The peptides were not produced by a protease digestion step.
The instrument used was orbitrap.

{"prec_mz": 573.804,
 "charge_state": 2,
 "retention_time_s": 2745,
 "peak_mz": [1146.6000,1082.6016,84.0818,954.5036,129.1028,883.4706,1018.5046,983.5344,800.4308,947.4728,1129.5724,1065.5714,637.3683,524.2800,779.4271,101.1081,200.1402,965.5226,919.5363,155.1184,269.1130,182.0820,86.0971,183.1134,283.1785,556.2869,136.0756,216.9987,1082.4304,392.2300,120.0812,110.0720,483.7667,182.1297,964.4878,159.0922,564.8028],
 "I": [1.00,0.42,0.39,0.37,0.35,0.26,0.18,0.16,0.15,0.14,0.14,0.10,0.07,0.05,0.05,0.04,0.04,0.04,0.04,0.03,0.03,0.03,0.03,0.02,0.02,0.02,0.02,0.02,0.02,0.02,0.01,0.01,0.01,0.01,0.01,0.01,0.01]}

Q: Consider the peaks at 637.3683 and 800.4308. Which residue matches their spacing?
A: They sit 163.0625 apart, and that matches tyrosine (Y) (residue mass 163.0633).

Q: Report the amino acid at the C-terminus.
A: Tyrosine, symbol Y.

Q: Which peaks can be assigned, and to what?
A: 182.0820 y(1) +Y, 269.1130 y(2) +S, 524.2800 y(4) +RV, 637.3683 y(5) +I, 800.4308 y(6) +Y, 947.4728 y(7) +M[+15.9949], 1018.5046 y(8) +A, 200.1402 b(2) +KA, 779.4271 b(6), 965.5226 b(8) +VS, 883.4706 y(7)-CH4SO, 954.5036 y(8)-CH4SO, 182.1297 b(2)-H2O, 183.1134 b(2)-NH3, 283.1785 b(3)-CH4SO, 101.1081 a(1), 564.8028 p-H2O++, 1146.6000 p, 84.0818 imm. K-NH3, 86.0971 imm. L/I, 136.0756 imm. Y

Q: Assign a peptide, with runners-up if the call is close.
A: KAM[+15.9949]YIRVSY
How sure: 99%
Competing matches: none found